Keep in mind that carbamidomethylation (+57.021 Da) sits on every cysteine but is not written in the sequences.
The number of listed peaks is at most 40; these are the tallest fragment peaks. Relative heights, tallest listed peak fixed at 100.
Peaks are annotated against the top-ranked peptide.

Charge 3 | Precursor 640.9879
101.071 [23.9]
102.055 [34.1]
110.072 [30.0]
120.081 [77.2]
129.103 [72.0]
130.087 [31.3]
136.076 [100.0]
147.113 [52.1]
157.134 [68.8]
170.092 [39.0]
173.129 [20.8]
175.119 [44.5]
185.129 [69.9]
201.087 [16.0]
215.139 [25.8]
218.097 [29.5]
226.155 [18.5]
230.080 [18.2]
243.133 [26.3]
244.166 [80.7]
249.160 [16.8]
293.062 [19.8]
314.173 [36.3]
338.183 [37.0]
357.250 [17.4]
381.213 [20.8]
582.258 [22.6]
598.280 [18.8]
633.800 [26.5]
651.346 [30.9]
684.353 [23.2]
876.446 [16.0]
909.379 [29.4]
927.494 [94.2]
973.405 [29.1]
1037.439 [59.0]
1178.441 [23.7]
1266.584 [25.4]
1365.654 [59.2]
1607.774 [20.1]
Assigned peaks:
m/z 147.113: y1
m/z 598.280: y10++
m/z 1266.584: y11
m/z 633.800: y11++
m/z 1365.654: y12
m/z 1607.774: y14
m/z 185.129: b2
m/z 314.173: b3
m/z 129.103: y1-H2O
m/z 130.087: y1-NH3
m/z 157.134: a2
m/z 102.055: imm(E)
m/z 110.072: imm(H)
Suggested sequence: IAELEVAMNEHSHELAK 90%
Modifications: none
Chemical formula: C82H133N23O28S
Intensity explained: 36%
Bonds covered: 6 of 16
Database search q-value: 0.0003

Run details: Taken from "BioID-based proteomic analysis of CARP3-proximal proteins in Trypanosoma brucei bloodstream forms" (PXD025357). Sample species: Trypanosoma brucei. Sample conditions: material: cells; time: bloodstream form. Digestion: trypsin. Spectra from Q Exactive. Multiply charged fragments may be listed at their singly charged m/z, since the data were charge-deconvoluted.